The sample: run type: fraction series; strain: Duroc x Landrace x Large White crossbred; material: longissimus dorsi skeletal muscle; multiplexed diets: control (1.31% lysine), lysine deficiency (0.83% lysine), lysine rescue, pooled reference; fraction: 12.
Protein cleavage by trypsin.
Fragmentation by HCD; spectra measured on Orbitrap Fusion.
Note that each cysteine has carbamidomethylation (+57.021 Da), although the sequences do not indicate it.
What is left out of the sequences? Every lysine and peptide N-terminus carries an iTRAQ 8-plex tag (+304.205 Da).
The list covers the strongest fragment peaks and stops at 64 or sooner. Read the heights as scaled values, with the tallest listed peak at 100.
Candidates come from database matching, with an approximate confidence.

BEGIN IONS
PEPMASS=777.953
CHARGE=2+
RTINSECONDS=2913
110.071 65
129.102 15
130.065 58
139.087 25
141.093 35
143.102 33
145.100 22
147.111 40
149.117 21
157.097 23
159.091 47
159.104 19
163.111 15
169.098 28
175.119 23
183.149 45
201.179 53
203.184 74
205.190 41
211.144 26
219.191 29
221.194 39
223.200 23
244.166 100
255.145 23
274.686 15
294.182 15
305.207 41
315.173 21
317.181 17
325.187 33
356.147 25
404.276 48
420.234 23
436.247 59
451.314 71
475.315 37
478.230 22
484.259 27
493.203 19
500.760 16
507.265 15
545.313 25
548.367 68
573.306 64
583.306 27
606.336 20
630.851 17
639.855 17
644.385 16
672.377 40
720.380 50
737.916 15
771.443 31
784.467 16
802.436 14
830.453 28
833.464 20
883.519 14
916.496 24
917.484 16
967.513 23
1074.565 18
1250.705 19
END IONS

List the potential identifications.
MHVVWFK
P(correct): 95%

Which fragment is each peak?
* 451.314 = y1
* 784.467 = y3
* 883.519 = y4
* 436.247 = b1
* 573.306 = b2
* 672.377 = b3
* 771.443 = b4
* 545.313 = a2
* 644.385 = a3
* 110.071 = H immonium
* 159.091 = W immonium

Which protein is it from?
Titin (A0A480SN35), residues 6377 to 6383 (not unique: other genes encoding it, 18).

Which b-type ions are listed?
b1, b2, b3 and b4.

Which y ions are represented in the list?
y1, y3 and y4.